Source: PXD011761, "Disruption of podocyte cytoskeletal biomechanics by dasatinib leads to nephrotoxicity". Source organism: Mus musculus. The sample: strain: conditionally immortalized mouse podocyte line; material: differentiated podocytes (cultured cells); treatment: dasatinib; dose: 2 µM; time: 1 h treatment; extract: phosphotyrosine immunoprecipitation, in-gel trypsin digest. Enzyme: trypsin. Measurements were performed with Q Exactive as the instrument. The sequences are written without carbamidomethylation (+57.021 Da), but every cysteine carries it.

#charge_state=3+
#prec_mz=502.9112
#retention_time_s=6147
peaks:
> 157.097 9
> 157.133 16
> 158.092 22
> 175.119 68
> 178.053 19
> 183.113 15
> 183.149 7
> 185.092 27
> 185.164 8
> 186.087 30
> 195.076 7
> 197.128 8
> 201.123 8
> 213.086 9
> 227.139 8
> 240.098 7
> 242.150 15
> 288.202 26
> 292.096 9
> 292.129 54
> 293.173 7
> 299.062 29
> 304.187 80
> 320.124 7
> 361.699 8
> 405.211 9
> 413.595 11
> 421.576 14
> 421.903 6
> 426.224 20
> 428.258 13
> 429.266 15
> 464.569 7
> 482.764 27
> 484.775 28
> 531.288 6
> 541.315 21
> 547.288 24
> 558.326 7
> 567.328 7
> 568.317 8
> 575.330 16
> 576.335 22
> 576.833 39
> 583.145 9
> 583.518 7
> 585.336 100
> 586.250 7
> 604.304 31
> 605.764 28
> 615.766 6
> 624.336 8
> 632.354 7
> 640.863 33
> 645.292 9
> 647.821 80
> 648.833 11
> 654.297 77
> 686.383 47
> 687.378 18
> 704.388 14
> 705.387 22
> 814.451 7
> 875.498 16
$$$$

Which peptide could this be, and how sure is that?
DPSNELEDLRYR (firm, 99%)

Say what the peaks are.
158.092 is y1-NH3, 175.119 is y1, 185.092 is a2, 195.076 is b2-H2O, 213.086 is b2, 304.187 is y4^2, 361.699 is y5^2, 426.224 is y6^2, 464.569 is y11^3, 482.764 is y7^2, 547.288 is y8^2, 604.304 is y9^2, 647.821 is y10^2, 704.388 is y5-H2O